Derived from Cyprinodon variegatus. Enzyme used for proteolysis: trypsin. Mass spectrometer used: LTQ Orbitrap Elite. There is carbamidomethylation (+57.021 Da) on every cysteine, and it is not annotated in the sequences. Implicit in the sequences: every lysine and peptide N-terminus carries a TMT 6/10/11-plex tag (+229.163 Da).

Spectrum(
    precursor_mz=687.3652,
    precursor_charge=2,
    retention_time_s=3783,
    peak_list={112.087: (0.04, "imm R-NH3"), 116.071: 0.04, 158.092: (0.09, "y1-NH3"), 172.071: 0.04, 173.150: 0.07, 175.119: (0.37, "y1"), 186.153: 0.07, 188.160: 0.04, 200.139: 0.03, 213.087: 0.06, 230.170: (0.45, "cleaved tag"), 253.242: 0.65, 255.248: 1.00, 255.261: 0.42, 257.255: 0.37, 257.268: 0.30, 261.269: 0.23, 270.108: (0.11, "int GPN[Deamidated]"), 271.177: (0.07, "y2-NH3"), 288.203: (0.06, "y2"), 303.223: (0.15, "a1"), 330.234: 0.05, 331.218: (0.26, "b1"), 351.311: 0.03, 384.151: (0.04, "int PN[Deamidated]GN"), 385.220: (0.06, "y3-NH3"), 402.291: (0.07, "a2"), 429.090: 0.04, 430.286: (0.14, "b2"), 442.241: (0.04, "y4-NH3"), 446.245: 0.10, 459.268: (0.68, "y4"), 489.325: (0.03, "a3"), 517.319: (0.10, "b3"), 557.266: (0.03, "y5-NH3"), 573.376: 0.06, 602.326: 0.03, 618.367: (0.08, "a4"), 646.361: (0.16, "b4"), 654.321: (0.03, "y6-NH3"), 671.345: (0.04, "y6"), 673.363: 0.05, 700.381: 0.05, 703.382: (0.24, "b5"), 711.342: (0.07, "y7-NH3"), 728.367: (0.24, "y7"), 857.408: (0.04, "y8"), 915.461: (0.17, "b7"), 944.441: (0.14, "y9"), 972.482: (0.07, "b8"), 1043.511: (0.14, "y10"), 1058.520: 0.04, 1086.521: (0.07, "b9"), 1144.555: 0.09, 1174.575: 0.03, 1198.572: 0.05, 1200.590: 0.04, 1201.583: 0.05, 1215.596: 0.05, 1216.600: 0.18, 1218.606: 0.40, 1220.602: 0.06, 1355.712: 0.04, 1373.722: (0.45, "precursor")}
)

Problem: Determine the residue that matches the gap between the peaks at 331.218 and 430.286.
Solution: Taking the difference yields 99.068, in agreement with valine (V), residue mass 99.068.

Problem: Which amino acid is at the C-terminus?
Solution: R (arginine).

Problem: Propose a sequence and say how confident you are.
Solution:
1. TVSEGPN[Deamidated]GNLR | 0.99

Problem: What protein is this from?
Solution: Saccharopine dehydrogenase-like oxidoreductase (A0A3Q2GFU3), residues 34 to 44.

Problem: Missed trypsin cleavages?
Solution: None were missed.